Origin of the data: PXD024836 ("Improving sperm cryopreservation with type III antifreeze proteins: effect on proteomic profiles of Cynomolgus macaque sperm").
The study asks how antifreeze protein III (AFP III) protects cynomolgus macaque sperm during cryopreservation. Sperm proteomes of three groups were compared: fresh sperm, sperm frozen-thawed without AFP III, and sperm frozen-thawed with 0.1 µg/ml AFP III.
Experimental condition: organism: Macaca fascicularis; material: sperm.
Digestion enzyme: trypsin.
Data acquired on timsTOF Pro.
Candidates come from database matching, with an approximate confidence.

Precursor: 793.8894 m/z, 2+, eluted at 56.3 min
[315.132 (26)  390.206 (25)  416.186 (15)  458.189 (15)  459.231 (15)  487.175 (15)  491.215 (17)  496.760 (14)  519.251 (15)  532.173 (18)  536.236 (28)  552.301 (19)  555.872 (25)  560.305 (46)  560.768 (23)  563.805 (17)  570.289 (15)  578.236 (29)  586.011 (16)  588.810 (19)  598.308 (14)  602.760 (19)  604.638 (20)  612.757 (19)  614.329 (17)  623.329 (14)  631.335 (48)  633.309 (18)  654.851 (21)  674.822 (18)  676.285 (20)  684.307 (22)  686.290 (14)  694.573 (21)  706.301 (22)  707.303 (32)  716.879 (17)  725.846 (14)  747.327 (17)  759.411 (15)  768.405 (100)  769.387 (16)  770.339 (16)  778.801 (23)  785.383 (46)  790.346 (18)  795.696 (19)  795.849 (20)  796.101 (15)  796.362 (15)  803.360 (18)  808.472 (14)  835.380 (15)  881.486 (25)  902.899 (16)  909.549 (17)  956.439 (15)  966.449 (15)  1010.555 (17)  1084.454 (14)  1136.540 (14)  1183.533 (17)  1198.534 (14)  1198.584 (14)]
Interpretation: YDLADQLHAAVGASR (prob. 0.99)
Calculated mass: 1585.7849 Da | Precursor mass error: -13.0 ppm | Share of listed intensity explained: 28% | Bonds covered: 8 of 14 | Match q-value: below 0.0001 | Precursor neutral mass: 1585.764 Da | Peptide ends: one end was not made by the enzyme
Annotated peaks: y(4) (390.206), y(6) (560.305), y(8) (768.405), y(9) (881.486), y(12)^2+ (598.308), y(13)^2+ (654.851), b(5) (578.236), b(6) (706.301), b(8) (956.439), y(7)-NH3 (614.329), y(10)-NH3^2+ (496.760), prec-NH3^2+ (785.383)